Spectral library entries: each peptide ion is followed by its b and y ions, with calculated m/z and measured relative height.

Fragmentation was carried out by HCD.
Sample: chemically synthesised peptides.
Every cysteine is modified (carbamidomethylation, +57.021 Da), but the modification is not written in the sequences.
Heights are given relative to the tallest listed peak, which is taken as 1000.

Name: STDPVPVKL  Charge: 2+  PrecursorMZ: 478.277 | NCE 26
BEGIN PEAKS
132.102 , 47 [y1]
189.087 , 353 [b2]
260.197 , 213 [y2]
278.197 , 11 [y5++]
304.114 , 210 [b3]
326.723 , 239 [y6++]
359.265 , 15 [y3]
384.237 , 139 [y7++]
401.167 , 81 [b4]
412.729 , 5 [b8++]
434.761 , 14 [y8++]
456.318 , 854 [y4]
500.235 , 139 [b5]
555.386 , 77 [y5]
597.288 , 9 [b6]
652.439 , 1000 [y6]
696.356 , 66 [b7]
767.466 , 644 [y7]
824.451 , 15 [b8]
868.514 , 18 [y8]
END PEAKS

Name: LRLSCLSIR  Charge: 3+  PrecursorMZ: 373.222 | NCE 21
BEGIN PEAKS
144.605 , 1 [y2++]
175.119 , 65 [y1]
188.121 , 37 [y3++]
235.658 , 19 [b4++]
244.663 , 32 [y4++]
270.192 , 28 [b2]
288.203 , 134 [y2]
315.673 , 92 [b5++]
324.679 , 23 [y5++]
368.195 , 1 [y6++]
372.215 , 22 [b6++]
375.235 , 1000 [y3]
383.277 , 32 [b3]
415.731 , 34 [b7++]
424.737 , 3 [y7++]
470.309 , 158 [b4]
488.319 , 358 [y4]
502.787 , 50 [y8++]
630.339 , 489 [b5]
648.350 , 32 [y5]
735.382 , 4 [y6]
743.423 , 40 [b6]
830.455 , 4 [b7]
END PEAKS

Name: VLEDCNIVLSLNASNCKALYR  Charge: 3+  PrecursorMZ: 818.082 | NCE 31
BEGIN PEAKS
175.119 , 170 [y1]
213.160 , 1000 [b2]
338.182 , 176 [y2]
342.202 , 104 [b3]
451.266 , 175 [y3]
457.229 , 108 [b4]
506.256 , 60 [y8++]
522.303 , 234 [y4]
541.774 , 94 [y9++]
598.796 , 240 [y10++]
617.260 , 21 [b5]
650.398 , 95 [y5]
655.338 , 227 [y11++]
698.854 , 540 [y12++]
731.303 , 170 [b6]
755.396 , 697 [y13++]
804.930 , 902 [y14++]
810.429 , 151 [y6]
844.387 , 152 [b7]
861.472 , 250 [y15++]
918.493 , 203 [y16++]
924.472 , 174 [y7]
998.509 , 141 [y17++]
1011.504 , 452 [y8]
1056.022 , 328 [y18++]
1056.539 , 385 [b9]
1082.541 , 268 [y9]
1120.544 , 480 [y19++]
1177.086 , 57 [y20++]
1196.584 , 523 [y10]
1309.668 , 203 [y11]
1396.700 , 497 [y12]
1509.784 , 329 [y13]
1608.853 , 143 [y14]
END PEAKS